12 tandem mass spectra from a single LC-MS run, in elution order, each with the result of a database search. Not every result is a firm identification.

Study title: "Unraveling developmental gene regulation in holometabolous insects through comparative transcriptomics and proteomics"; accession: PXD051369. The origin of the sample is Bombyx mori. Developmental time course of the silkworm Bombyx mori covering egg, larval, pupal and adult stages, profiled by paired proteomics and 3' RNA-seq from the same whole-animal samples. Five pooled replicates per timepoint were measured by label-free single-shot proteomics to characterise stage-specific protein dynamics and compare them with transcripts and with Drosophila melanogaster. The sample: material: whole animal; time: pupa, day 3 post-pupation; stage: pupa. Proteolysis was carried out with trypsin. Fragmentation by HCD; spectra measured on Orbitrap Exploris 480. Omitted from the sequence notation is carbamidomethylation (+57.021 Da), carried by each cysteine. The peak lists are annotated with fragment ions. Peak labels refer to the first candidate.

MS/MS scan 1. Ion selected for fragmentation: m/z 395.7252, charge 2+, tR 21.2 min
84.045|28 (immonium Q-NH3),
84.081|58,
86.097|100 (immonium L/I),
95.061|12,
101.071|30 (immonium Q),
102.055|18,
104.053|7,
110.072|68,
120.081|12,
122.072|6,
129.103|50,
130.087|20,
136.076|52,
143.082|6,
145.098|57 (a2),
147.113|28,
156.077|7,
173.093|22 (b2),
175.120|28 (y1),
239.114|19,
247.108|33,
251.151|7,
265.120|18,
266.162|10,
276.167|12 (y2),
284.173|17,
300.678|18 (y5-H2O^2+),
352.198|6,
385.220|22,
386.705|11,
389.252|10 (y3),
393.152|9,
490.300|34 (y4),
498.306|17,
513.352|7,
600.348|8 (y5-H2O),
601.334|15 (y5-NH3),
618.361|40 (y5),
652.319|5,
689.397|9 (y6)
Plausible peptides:
#1 TAQTITR (prob. 0.98)
Modifications: none | Monoisotopic mass: 789.4345 Da | Cleavages seen: 6 of 6

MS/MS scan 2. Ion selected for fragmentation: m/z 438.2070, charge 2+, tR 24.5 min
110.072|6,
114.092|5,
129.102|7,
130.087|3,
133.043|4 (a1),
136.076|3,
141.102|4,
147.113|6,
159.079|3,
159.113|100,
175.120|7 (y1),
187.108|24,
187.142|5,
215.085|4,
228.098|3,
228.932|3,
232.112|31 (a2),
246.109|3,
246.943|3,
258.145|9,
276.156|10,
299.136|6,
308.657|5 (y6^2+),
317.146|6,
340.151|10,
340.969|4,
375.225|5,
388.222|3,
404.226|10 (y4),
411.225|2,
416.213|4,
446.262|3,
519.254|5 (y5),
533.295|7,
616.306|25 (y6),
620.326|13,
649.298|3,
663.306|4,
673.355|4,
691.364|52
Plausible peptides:
#1 CVPDASAR (prob. 0.80)

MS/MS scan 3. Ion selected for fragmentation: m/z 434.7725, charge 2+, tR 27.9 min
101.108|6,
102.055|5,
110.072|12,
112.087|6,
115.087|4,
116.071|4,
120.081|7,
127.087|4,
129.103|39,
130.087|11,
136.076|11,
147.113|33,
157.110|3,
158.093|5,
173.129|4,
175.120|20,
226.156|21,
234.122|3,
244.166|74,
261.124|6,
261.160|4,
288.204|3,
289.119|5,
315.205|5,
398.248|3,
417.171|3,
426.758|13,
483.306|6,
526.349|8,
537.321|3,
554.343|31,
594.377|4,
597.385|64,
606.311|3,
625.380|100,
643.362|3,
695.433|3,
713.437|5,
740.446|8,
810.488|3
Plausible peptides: unknown

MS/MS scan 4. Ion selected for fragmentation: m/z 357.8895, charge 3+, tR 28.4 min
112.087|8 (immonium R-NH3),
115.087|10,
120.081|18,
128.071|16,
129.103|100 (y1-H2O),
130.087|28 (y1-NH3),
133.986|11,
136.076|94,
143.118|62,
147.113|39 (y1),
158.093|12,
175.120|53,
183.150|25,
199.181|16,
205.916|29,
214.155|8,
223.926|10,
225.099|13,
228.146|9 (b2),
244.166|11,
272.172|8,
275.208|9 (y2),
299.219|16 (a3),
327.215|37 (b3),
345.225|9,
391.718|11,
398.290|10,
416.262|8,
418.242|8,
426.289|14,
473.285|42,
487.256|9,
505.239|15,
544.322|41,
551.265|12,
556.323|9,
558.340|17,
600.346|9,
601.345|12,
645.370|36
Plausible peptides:
#1 RAVVEELKK (prob. 0.80)
Probable co-eluting peptide: LSSHSAAAGLR (3+), giving y1 175.120, y3 345.225, y4 416.262, y6 558.340, y7 645.370

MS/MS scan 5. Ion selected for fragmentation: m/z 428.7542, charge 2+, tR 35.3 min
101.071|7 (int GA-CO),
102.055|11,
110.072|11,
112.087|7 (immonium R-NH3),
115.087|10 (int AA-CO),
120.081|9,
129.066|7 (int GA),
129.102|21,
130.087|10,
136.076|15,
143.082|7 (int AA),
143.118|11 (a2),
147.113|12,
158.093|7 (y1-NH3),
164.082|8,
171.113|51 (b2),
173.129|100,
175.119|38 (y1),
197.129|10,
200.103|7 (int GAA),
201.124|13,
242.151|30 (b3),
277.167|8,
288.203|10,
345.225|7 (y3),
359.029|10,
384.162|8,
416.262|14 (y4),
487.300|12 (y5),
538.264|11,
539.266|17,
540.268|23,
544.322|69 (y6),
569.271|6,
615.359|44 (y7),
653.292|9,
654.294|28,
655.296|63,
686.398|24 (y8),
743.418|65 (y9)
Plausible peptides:
#1 LGAAGAAAVR (prob. 0.99)
Modifications: none | Monoisotopic mass: 855.4926 Da | Cleavages seen: 8 of 9

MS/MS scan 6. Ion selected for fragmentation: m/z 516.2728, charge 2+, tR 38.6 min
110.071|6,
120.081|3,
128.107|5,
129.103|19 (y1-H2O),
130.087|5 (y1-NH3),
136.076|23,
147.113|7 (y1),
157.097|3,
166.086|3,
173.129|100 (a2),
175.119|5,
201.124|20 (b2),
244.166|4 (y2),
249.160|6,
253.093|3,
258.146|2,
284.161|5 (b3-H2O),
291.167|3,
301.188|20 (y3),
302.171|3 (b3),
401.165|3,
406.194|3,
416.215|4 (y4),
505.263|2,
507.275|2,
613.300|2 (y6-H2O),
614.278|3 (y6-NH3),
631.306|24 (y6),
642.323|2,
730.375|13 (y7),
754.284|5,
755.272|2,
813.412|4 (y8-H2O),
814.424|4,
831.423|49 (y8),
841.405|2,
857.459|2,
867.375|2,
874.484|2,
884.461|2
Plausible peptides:
#1 SITVNTDGPK (prob. 0.98)
Modifications: none | Monoisotopic mass: 1030.5295 Da | Cleavages seen: 7 of 9

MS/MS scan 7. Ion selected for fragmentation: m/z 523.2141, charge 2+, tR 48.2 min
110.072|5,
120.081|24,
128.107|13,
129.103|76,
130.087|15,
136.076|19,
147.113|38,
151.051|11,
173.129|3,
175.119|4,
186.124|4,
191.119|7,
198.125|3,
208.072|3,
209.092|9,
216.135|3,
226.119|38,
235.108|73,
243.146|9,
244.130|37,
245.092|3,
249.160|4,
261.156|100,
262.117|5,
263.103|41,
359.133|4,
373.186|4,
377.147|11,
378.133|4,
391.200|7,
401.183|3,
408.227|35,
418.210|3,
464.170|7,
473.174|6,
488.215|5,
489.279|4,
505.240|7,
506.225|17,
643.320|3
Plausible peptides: unassigned

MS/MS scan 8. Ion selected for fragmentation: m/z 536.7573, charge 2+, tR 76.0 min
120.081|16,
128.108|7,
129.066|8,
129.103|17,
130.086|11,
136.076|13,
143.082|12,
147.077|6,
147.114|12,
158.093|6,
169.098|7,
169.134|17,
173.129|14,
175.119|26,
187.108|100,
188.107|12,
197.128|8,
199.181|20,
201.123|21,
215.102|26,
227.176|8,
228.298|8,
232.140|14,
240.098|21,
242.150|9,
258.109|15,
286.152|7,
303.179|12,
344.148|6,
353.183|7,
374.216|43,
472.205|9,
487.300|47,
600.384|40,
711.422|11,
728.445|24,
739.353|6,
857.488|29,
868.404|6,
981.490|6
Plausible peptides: unidentified
Several fragments fit a peptide of similar m/z: DVEQLIAAGR (2+), giving y1 175.119, b2 215.102, y2 232.140, y3 303.179, b3 344.148, y4 374.216, b4 472.205, y5 487.300, y6 600.384, y7 728.445, y8 857.488

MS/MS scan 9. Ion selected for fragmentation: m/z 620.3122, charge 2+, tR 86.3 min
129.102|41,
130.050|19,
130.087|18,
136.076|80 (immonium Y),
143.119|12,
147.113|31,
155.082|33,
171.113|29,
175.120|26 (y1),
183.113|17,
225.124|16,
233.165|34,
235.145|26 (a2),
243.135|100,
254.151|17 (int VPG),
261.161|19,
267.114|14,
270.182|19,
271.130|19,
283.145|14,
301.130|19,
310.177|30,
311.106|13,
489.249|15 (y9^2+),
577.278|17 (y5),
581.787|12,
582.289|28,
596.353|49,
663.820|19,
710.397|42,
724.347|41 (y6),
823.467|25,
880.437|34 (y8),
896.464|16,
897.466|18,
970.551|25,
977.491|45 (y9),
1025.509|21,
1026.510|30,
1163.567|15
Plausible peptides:
#1 YVPGVFAEAMR (prob. 0.85)
Modifications: none | Monoisotopic mass: 1238.6118 Da | Cleavages seen: 5 of 10

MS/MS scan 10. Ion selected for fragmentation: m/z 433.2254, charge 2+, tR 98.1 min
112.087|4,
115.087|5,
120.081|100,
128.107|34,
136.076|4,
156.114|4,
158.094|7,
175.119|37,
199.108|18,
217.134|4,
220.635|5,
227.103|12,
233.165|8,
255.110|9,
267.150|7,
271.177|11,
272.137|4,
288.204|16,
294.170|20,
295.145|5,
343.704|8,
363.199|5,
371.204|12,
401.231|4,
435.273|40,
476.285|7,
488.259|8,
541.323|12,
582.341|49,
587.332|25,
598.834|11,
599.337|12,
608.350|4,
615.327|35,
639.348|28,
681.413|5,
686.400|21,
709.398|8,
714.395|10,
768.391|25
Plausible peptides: unidentified

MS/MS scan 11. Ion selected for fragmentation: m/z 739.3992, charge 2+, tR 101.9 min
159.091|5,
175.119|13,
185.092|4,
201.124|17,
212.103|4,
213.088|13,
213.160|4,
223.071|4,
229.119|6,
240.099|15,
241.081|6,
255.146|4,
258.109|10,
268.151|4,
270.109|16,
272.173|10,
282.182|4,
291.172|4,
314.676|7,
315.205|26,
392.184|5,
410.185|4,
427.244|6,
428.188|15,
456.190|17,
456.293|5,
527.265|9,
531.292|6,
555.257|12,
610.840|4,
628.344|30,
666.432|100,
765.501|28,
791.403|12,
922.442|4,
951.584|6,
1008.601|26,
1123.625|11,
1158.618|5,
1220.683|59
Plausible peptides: unknown
Several fragments fit a peptide of similar m/z: DLYANTVLSGGTTMYPGIADR (3+), giving y1 175.119, b2 229.119, b3 392.184, y5 531.292, y6 628.344, y7 791.403, y8 922.442

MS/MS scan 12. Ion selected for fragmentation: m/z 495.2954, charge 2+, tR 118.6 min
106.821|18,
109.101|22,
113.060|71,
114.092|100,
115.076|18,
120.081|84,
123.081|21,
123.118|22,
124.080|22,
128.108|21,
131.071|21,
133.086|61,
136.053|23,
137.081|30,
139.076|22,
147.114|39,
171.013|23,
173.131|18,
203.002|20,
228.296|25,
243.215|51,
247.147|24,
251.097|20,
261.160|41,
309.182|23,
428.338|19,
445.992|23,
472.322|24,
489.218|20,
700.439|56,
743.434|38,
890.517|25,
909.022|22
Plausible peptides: not identified